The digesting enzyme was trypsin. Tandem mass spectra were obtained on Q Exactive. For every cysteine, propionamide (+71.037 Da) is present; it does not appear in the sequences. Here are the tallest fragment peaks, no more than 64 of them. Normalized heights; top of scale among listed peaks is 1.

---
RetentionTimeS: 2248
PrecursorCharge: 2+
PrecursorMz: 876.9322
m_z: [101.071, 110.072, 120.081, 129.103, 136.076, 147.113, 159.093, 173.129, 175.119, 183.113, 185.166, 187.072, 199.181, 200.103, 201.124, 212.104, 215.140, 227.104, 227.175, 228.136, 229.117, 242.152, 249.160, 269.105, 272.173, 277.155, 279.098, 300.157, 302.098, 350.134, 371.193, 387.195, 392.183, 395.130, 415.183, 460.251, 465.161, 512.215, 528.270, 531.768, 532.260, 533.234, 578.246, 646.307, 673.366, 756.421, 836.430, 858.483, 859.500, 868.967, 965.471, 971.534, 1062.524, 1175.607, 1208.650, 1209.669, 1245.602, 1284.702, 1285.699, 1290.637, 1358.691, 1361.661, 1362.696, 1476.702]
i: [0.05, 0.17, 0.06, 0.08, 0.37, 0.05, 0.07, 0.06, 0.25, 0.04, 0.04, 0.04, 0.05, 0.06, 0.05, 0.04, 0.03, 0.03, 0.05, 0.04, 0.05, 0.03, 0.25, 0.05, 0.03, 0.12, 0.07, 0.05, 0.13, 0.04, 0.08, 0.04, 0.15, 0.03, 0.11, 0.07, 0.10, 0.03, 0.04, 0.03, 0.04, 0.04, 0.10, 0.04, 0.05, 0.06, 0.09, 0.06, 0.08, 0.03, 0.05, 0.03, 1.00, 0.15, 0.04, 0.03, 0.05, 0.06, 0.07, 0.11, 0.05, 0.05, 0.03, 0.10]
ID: LYDADLPEYNVAVDR [strong]
Theoretical neutral mass: 1751.8366 Da | Error: +7.5 ppm | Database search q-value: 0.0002 | Neutral mass: 1751.850 Da
Fragment annotation: immonium Y 136.076, y(1) 175.119, internal-DA 187.072, internal-DL-CO 201.124, internal-PE 227.104, internal-DL 229.117, a(2) 249.160, b(2) 277.155, internal-YD 279.098, internal-ADL 300.157, internal-DAD 302.098, internal-YDA 350.134, b(3) 392.183, internal-DADL 415.183, y(4) 460.251, internal-YDAD 465.161, y(9)²⁺ 531.768, b(5) 578.246, y(6) 673.366, y(7) 836.430, y(8) 965.471, y(9) 1062.524, y(10) 1175.607, y(11) 1290.637, y(12) 1361.661, y(13) 1476.702